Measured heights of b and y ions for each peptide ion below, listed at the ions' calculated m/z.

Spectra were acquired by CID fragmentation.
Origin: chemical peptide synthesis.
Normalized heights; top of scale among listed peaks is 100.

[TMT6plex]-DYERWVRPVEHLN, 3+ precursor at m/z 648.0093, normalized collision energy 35
345.1971 -> 38 b1+ | 383.2037 -> 10 y3+ | 397.2057 -> 30 b4++ | 490.2454 -> 5 b5++ | 508.2605 -> 5 b2+ | 512.2463 -> 3 y4+ | 539.7796 -> 5 b6++ | 575.3118 -> 3 y9++
611.3148 -> 8 y5+ | 617.8301 -> 47 b7++ | 637.3031 -> 100 b3+ | 653.3624 -> 5 y10++ | 708.3675 -> 18 y6+ | 715.8907 -> 8 b9++ | 717.8837 -> 3 y11++ | 780.4120 -> 70 b10++
793.4042 -> 5 b4+ | 799.4153 -> 25 y12++ | 848.9415 -> 43 b11++ | 864.4686 -> 5 y7+ | 905.4835 -> 8 b12++ | 1149.6163 -> 5 y9+

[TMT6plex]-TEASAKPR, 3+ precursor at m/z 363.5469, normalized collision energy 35
175.1190 -> 22 y1+ | 200.6370 -> 5 y3++ | 236.1555 -> 11 y4++ | 272.1717 -> 50 y2+ | 279.6715 -> 29 y5++ | 315.1901 -> 100 y6++ | 331.2179 -> 6 b1+ | 379.7114 -> 5 y7++
400.2667 -> 25 y3+ | 409.2345 -> 2 b6++ | 457.7609 -> 19 b7++ | 460.2605 -> 61 b2+ | 471.3038 -> 21 y4+ | 531.2976 -> 22 b3+ | 558.3358 -> 10 y5+ | 618.3297 -> 11 b4+
629.3729 -> 1 y6+ | 689.3668 -> 11 b5+ | 758.4155 -> 1 y7+

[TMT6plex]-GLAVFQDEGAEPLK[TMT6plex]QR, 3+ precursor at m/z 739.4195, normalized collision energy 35
287.1917 -> 4 b1+ | 303.1775 -> 3 y2+ | 330.7213 -> 1 y3++ | 400.2757 -> 8 b2+ | 435.7898 -> 57 y5++ | 471.3128 -> 18 b3+ | 500.3111 -> 3 y6++ | 535.8296 -> 3 y7++
564.3403 -> 41 y8++ | 570.3813 -> 35 b4+ | 628.8616 -> 100 y9++ | 660.4354 -> 3 y3+ | 686.3751 -> 9 y10++ | 717.4497 -> 15 b5+ | 750.4044 -> 2 y11++ | 773.5195 -> 2 y4+
823.9386 -> 17 y12++ | 845.5082 -> 15 b6+ | 870.5723 -> 29 y5+ | 873.4728 -> 13 y13++ | 908.9914 -> 13 y14++ | 957.5405 -> 10 b14++ | 960.5352 -> 59 b7+ | 965.5334 -> 6 y15++
999.6149 -> 6 y6+ | 1021.5698 -> 16 b15++ | 1070.6520 -> 2 y7+ | 1089.5778 -> 17 b8+ | 1127.6735 -> 4 y8+ | 1146.5992 -> 2 b9+ | 1217.6364 -> 6 b10+ | 1256.7161 -> 2 y9+
1346.6790 -> 14 b11+ | 1371.7429 -> 2 y10+

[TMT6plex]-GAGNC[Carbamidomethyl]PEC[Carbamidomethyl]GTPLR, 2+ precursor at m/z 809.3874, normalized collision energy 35
287.1917 -> 10 b1+ | 288.2030 -> 2 y2+ | 358.2288 -> 19 b2+ | 385.2558 -> 17 y3+ | 415.2502 -> 11 b3+ | 486.3035 -> 5 y4+ | 529.2932 -> 42 b4+ | 543.3250 -> 16 y5+
545.2444 -> 3 y9++ | 630.7766 -> 2 y11++ | 666.2952 -> 1 y12++ | 689.3239 -> 67 b5+ | 703.3556 -> 100 y6+ | 786.3766 -> 7 b6+ | 832.3982 -> 4 y7+ | 915.4192 -> 87 b7+
929.4509 -> 95 y8+ | 1075.4498 -> 20 b8+ | 1089.4816 -> 42 y9+ | 1132.4713 -> 14 b9+ | 1203.5245 -> 10 y10+ | 1233.5189 -> 65 b10+ | 1260.5460 -> 28 y11+ | 1331.5831 -> 14 y12+
1443.6558 -> 25 b12+

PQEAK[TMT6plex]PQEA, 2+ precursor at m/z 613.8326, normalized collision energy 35
226.1186 -> 20 b2+ | 355.1612 -> 20 b3+ | 392.2318 -> 4 b5++ | 426.1983 -> 7 b4+ | 440.7581 -> 2 b6++ | 444.2089 -> 50 y4+ | 504.7874 -> 11 b7++ | 565.3062 -> 4 y8++
569.3087 -> 41 b8++ | 783.4562 -> 100 b5+ | 801.4668 -> 14 y5+ | 872.5039 -> 16 y6+ | 1001.5465 -> 23 y7+

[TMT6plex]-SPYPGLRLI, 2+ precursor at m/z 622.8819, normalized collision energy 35
245.1860 -> 3 y2+ | 317.2022 -> 40 b1+ | 334.7263 -> 1 y6++ | 401.2871 -> 3 y3+ | 464.7844 -> 1 y8++ | 500.7925 -> 79 b7++ | 514.3712 -> 5 y4+ | 557.3345 -> 32 b8++
571.3926 -> 11 y5+ | 577.3184 -> 47 b3+ | 668.4454 -> 26 y6+ | 674.3711 -> 2 b4+ | 731.3926 -> 13 b5+ | 831.5087 -> 4 y7+ | 844.4766 -> 13 b6+ | 928.5615 -> 100 y8+

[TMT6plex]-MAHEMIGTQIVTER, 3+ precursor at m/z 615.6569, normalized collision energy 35
175.1190 -> 2 y1+ | 285.1570 -> 16 b3++ | 304.1616 -> 3 y2+ | 349.6783 -> 99 b4++ | 361.2107 -> 2 b1+ | 373.2138 -> 1 y6++ | 405.2092 -> 18 y3+ | 415.1985 -> 100 b5++
423.7376 -> 2 y7++ | 432.2478 -> 9 b2+ | 471.7406 -> 71 b6++ | 500.2513 -> 49 b7++ | 504.2776 -> 31 y4+ | 508.7904 -> 4 y9++ | 550.7751 -> 12 b8++ | 569.3067 -> 24 b3+
574.3106 -> 3 y10++ | 617.3617 -> 1 y5+ | 671.3464 -> 35 b10++ | 698.3493 -> 13 b4+ | 707.3614 -> 2 y12++ | 720.8807 -> 18 b11++ | 742.8799 -> 2 y13++ | 745.4203 -> 20 y6+
771.4045 -> 4 b12++ | 829.3898 -> 12 b5+ | 835.9258 -> 2 b13++ | 846.4680 -> 20 y7+ | 903.4894 -> 67 y8+ | 942.4739 -> 5 b6+ | 999.4953 -> 7 b7+ | 1016.5735 -> 21 y9+
1100.5430 -> 1 b8+ | 1147.6140 -> 6 y10+

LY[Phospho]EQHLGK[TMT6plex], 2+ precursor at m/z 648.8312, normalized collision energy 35
342.2237 -> 5 y4++ | 357.1210 -> 12 b2+ | 376.2757 -> 22 y1+ | 406.2530 -> 1 y5++ | 432.6862 -> 5 b6++ | 433.2972 -> 100 y2+ | 470.7743 -> 10 y6++ | 486.1636 -> 12 b3+
546.3813 -> 67 y3+ | 592.2891 -> 12 y7++ | 614.2222 -> 15 b4+ | 683.4402 -> 37 y4+ | 751.2811 -> 32 b5+ | 811.4988 -> 7 y5+ | 864.3652 -> 41 b6+ | 921.3866 -> 8 b7+
940.5413 -> 3 y6+

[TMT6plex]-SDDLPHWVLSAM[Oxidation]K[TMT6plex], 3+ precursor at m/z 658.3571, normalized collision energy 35
317.2022 -> 1 b1+ | 376.2757 -> 19 y1+ | 397.7358 -> 3 y5++ | 432.2292 -> 9 b2+ | 447.7296 -> 53 b6++ | 523.3112 -> 30 y2+ | 540.7692 -> 76 b7++ | 547.2561 -> 49 b3+
590.3034 -> 100 b8++ | 594.3483 -> 30 y3+ | 608.8391 -> 12 y8++ | 646.8455 -> 71 b9++ | 660.3402 -> 1 b4+ | 681.3802 -> 98 y4+ | 690.3615 -> 25 b10++ | 713.9075 -> 22 y10++
725.8801 -> 6 b11++ | 757.3929 -> 5 b5+ | 771.4210 -> 6 y11++ | 794.4644 -> 57 y5+ | 828.9345 -> 1 y12++ | 893.5328 -> 29 y6+ | 894.4518 -> 27 b6+ | 1079.6121 -> 9 y7+
1080.5311 -> 4 b7+

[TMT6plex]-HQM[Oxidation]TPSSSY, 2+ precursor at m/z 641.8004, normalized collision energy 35
269.1132 -> 6 y2+ | 356.1452 -> 4 y3+ | 367.2291 -> 18 b1+ | 372.1890 -> 9 b4++ | 420.7154 -> 3 b5++ | 443.1772 -> 3 y4+ | 464.2314 -> 29 b6++ | 495.2877 -> 14 b2+
507.7474 -> 28 b7++ | 540.2300 -> 80 y5+ | 551.2634 -> 32 b8++ | 743.3708 -> 100 b4+ | 788.3131 -> 4 y7+ | 916.3717 -> 8 y8+ | 927.4556 -> 13 b6+ | 1014.4876 -> 8 b7+
1101.5197 -> 1 b8+

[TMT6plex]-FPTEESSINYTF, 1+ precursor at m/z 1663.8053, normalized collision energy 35
544.2402 -> 2 y4+ | 575.3391 -> 4 b3+ | 704.3817 -> 19 b4+ | 744.3563 -> 2 y6+ | 833.4243 -> 37 b5+ | 920.4563 -> 28 b6+ | 1007.4883 -> 55 b7+ | 1120.5724 -> 58 b8+
1190.5211 -> 1 y10+ | 1234.6154 -> 97 b9+ | 1287.5740 -> 23 y11+ | 1397.6786 -> 100 b10+ | 1498.7263 -> 62 b11+